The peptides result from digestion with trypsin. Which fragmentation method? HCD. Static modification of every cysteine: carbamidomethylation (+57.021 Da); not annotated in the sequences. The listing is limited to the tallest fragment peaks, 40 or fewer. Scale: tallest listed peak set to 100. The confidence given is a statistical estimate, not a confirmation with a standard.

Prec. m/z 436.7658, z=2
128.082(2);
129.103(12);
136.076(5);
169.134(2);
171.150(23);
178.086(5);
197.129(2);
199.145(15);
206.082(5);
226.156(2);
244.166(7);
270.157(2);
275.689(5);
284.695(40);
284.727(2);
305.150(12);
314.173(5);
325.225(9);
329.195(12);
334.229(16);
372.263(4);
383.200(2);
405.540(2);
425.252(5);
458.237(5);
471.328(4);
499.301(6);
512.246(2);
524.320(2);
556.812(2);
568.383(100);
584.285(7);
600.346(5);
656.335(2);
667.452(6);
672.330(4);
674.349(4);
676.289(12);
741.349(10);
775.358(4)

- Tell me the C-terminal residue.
  Lysine, written K.

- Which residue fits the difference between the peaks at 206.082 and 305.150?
  With a residue mass of 99.068, valine (V) matches the gap of 99.068.

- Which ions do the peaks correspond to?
  244.166 y2 +PK
372.263 y3 +K
471.328 y4 +V
568.383 y5 +P
284.695 y5++
667.452 y6 +V
334.229 y6++
206.082 b1 +(+42.01)-Y
305.150 b2 +V
129.103 y1-H2O
226.156 y2-H2O
178.086 a1
169.134 internal VP-CO
197.129 internal VP
325.225 internal PVK
136.076 Y immonium

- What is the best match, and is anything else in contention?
  (+42.01)-YVPVKPK 99%

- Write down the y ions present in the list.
  y2, y3, y4, y5 and y6.

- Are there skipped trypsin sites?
  Missed cleavages: none.

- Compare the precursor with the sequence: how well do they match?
  Calculated m/z 436.7656 implies an error of +0.4 ppm.